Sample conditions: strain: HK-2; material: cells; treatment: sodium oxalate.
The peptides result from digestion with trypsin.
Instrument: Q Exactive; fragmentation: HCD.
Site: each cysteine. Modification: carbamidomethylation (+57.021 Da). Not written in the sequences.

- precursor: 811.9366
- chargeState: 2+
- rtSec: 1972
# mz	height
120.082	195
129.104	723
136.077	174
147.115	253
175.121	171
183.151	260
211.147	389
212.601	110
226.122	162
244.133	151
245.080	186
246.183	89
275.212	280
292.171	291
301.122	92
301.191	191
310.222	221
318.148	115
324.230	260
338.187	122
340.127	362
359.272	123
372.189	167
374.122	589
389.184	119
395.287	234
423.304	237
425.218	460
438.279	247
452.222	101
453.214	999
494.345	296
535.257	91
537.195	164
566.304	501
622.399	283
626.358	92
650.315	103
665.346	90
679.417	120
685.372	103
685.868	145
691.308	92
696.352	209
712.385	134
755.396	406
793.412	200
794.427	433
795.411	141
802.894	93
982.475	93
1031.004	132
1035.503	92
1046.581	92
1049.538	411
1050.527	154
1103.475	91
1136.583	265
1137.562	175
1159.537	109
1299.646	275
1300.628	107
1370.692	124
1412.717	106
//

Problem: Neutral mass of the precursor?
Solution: In daltons, 1621.859, from (m/z − 1.00728) × 2.

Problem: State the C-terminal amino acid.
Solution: Arginine (R)

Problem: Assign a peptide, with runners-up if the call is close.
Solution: LPIYSPEKVEEYR (prob. 0.99)

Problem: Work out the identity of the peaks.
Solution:
y8	1049.538
y12^2+	755.396
b2	211.147
y10	1299.646
y9	1136.583
b3	324.230
a2	183.151
immonium Y	136.077
y1	175.121
y2	338.187
y11	1412.717
y10^2+	650.315

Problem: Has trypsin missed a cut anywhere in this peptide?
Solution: The count is 1, after K8.

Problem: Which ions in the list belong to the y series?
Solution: y1, y2, y8, y9, y10, y11 and y12.

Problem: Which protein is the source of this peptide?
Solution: Unconventional myosin-Ib (MYO1B, O43795), residues 61 to 73.

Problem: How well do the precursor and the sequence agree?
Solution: The m/z should be 811.9249 in theory, so the error is +14.5 ppm.